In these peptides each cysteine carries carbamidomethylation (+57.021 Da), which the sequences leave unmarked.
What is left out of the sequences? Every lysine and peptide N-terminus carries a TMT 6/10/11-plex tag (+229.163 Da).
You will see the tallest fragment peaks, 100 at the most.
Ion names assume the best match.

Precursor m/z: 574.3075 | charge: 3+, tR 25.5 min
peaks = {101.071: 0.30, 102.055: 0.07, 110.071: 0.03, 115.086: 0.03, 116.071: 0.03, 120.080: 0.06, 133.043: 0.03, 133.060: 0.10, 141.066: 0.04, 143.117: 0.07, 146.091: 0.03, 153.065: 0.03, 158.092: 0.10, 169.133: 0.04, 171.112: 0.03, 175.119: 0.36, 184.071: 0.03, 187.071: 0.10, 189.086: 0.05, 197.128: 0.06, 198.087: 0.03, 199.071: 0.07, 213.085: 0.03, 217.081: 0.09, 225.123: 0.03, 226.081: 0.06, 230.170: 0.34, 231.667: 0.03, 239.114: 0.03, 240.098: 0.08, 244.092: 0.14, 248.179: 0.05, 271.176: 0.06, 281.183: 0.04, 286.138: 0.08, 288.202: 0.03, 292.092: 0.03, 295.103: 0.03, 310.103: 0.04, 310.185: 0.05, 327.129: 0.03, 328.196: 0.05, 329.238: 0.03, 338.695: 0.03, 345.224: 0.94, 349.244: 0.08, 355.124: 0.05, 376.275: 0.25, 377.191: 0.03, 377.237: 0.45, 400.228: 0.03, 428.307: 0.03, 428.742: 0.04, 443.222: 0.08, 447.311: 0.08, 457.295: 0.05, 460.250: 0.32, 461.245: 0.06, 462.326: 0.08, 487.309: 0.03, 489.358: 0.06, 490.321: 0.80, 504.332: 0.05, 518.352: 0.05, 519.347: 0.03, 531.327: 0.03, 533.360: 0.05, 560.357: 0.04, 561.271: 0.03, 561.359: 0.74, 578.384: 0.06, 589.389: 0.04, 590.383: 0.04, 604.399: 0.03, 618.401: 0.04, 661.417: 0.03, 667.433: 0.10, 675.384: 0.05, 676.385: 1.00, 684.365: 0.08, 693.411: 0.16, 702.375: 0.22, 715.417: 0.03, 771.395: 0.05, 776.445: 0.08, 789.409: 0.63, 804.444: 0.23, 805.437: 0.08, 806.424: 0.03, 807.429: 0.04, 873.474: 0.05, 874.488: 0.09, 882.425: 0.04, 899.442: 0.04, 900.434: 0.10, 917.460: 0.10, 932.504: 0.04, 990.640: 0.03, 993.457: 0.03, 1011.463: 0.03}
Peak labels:
y1: 175.119
y2: 288.202
y3: 345.224
y4: 460.250
y6: 702.375
y7: 789.409
y8: 917.460
b1: 377.237
b2: 490.321
b3: 561.359
b4: 676.385
b5: 804.444
b6: 932.504
y1-NH3: 158.092
y2-NH3: 271.176
y3-NH3: 328.196
y4-NH3: 443.222
y6-H2O: 684.365
y7-H2O: 771.395
y8-NH3: 900.434
a1: 349.244
a2: 462.326
a3: 533.360
a5: 776.445
GL-CO internal: 143.117
GL internal: 171.112
AD internal: 187.071
SE-CO internal: 189.086
SE-H2O internal: 199.071
SE internal: 217.081
DQ internal: 244.092
IDG internal: 286.138
immonium Q: 101.071
immonium E: 102.055
immonium F: 120.080
whole tag: 230.170
Assignment: FLADQQSEIDGLR, probability 99%
PTMs: only the fixed ones; Calculated mass: 1719.8995 Da; Bond coverage: 11 of 12; Species: Gallus gallus; Measured neutral mass: 1719.901 Da

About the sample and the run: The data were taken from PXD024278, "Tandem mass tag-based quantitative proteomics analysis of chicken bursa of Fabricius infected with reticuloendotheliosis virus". The sample derives from Gallus gallus. The sample: strain: specific-pathogen-free chicken; material: bursa of Fabricius; fraction: 5. For digestion, trypsin was used. Spectra from Q Exactive Plus, fragmentation method HCD.